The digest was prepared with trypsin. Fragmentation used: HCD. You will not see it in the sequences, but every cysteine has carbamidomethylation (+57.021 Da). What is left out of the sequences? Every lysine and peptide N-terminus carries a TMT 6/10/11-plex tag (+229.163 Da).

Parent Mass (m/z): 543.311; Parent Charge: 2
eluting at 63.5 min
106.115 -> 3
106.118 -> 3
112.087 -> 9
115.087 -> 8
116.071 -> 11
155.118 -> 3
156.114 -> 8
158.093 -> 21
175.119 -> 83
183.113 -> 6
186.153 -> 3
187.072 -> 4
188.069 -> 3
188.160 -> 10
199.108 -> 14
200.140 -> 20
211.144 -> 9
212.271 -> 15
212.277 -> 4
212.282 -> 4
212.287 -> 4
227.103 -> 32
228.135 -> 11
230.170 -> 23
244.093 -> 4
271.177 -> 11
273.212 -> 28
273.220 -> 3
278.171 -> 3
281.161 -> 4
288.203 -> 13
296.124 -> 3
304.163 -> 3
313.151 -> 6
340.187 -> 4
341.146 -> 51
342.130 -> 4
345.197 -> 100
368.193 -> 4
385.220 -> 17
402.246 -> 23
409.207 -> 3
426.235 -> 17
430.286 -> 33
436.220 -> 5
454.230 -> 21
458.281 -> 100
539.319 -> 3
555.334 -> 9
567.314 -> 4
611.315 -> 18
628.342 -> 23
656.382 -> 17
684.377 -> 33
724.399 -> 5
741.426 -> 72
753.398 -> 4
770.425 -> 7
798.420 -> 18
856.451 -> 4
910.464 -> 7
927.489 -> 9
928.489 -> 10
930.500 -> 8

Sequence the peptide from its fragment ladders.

Taking the precursor at m/z 543.311 with its charge of 2+, we get a neutral mass of 1084.607 Da.

y ladder, starting at 19.018 for water plus a proton, read from the C-terminus:
y1 175.119: +156.101 = R
y2 288.203: +113.084 = L/I
y3 402.246: +114.043 = N
y5 628.342: +226.096 = possibly E + P
y6 741.426: +113.084 = L/I
Delta mass, final y ion to intact peptide (MH+): 344.19 = D with the terminal +229.16

The b series goes from the N-terminus, and its starting value is a proton (1.007):
b1 345.197: +344.190 = D with the terminal +229.16
b2 458.281: +113.084 = L/I
b3 555.334: +97.053 = P
b4 684.377: +129.043 = E
b5 798.420: +114.043 = N
Delta mass, final b ion to full peptide (MH+ minus water): 269.18 = possibly L/I + R

It matches DLPENIR, which is 1084.608 Da by calculation. Caveat: nothing in these steps tells L from I.

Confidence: almost certain, 99%
Fragment annotation: 175.119 y1, 288.203 y2, 402.246 y3, 628.342 y5, 741.426 y6, 345.197 b1, 458.281 b2, 555.334 b3, 684.377 b4, 798.420 b5, 158.093 y1-17, 271.177 y2-17, 385.220 y3-17, 611.315 y5-17, 724.399 y6-17, 430.286 a2, 656.382 a4, 770.425 a5, 199.108 int(PE-28), 200.140 int(NI-28), 211.144 int(LP), 227.103 int(PE), 228.135 int(NI), 244.093 int(EN), 340.187 int(LPE), 341.146 int(PEN), 454.230 int(LPEN), 112.087 immonium R-17, 230.170 cleaved tag